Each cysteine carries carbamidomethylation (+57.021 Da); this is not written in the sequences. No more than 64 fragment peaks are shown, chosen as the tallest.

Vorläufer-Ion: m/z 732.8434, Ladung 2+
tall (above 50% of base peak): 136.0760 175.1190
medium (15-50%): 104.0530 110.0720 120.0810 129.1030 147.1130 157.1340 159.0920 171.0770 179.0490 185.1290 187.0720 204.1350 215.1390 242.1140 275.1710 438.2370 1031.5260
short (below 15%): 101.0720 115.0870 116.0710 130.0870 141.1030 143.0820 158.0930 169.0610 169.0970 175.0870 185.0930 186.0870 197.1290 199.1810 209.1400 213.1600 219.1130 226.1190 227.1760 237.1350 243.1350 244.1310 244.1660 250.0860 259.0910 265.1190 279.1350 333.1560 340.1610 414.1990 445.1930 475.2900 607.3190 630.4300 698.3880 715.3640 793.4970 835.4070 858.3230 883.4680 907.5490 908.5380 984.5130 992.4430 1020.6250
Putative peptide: EGMYTGQFIYAGK, very strong, 99%
Modified residues: none; Calculated monoisotopic mass: 1463.6755 Da; Precursor mass error: -2.2 ppm; Share of listed intensity explained: 37%; Bond coverage: 8 of 12; From protein: 60S ribosomal protein L2 (NCU00413, Q7RVQ9); Observed mass: 1463.672 Da; Peptide ends: one end was not made by the enzyme
Fragment matches: immonium Q (101.07); immonium M (104.05); immonium F (120.08); y(1)-H2O (129.10); y(1)-NH3 (130.09); immonium Y (136.08); y(1) (147.11); b(2)-H2O (169.06); b(2) (187.07); y(2) (204.14); y(3) (275.17); internal-GQF (333.16); y(4) (438.24); y(6) (698.39); y(8) (883.47); y(9) (984.51)

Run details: Species of origin: Neurospora crassa. Recorded for this sample: strain: FGSC 2489; genotype: wild type; medium: Vogel's salts, pre-grown on 2% sucrose; treatment: D-xylose; dose: 2 mM; time: 2 minute. Protein digestion was performed with trypsin. The peptides were measured on Q Exactive.